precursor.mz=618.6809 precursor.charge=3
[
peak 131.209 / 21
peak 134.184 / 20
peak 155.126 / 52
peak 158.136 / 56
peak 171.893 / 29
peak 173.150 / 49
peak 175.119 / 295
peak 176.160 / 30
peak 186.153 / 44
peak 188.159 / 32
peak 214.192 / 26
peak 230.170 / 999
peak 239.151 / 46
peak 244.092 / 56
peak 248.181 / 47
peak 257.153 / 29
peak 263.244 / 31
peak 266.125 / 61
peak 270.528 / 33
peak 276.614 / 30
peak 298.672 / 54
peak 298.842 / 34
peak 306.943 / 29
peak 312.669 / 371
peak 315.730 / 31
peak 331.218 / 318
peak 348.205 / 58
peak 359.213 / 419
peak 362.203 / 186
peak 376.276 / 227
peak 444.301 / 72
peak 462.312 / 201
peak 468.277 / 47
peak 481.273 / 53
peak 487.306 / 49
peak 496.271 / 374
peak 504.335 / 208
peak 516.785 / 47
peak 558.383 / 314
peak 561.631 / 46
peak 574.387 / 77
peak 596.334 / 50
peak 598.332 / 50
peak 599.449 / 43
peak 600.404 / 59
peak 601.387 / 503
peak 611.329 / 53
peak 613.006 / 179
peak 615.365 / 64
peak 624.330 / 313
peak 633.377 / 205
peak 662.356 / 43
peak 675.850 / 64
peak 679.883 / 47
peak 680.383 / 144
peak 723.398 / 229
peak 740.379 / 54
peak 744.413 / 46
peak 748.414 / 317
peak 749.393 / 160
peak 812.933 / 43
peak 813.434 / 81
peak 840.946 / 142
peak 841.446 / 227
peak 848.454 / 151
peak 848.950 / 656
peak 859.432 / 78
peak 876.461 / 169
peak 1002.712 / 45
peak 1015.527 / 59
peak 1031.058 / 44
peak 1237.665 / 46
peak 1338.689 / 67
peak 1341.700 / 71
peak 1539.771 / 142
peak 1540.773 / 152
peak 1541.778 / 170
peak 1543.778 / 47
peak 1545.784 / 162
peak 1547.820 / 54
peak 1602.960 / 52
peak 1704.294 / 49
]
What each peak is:
y1	376.276
y2	504.335
y3	633.377
y5	876.461
y6^2+	516.785
y9^2+	679.883
y10^2+	748.414
b1	359.213
b2	496.271
b3	624.330
b3^2+	312.669
b4	723.398
b4^2+	362.203
b8^2+	611.329
b9^2+	675.850
y2-NH3	487.306
y3-H2O	615.365
y4-H2O	744.413
y5-NH3	859.432
y6-NH3	1015.527
b6-NH3^2+	481.273
a1	331.218
a2	468.277
a3	596.334
parent-NH3^3+	613.006
tag ion	230.170
Leading candidate: (tmt)-EHQVVRNEEQK(tmt) (confidence 99%)
Modifications: a TMT 6/10/11-plex tag on the N-terminus and a TMT 6/10/11-plex tag on K11 | Molecular formula: C73[13C]8H134N22[15N]2O25 | Mass error: +2.6 ppm | Explained intensity: 49% | Bonds covered: 9 of 10 | Protein match: Pinin (PNN, Q9H307) | Species: Homo sapiens | Measured neutral mass: 1853.021 Da | Order not fixed by the main ion series: N7-E8

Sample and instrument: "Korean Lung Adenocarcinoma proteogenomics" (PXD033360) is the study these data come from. Origin (species): Homo sapiens. The sample: material: lung tissue; clinical group: never-smoker lung adenocarcinoma without EGFR or ALK alteration; extract: tryptic peptides, high-pH reversed-phase fraction, global proteome; fraction: 17. Protein cleavage by trypsin. The spectra come from Q Exactive, and fragmentation was by HCD.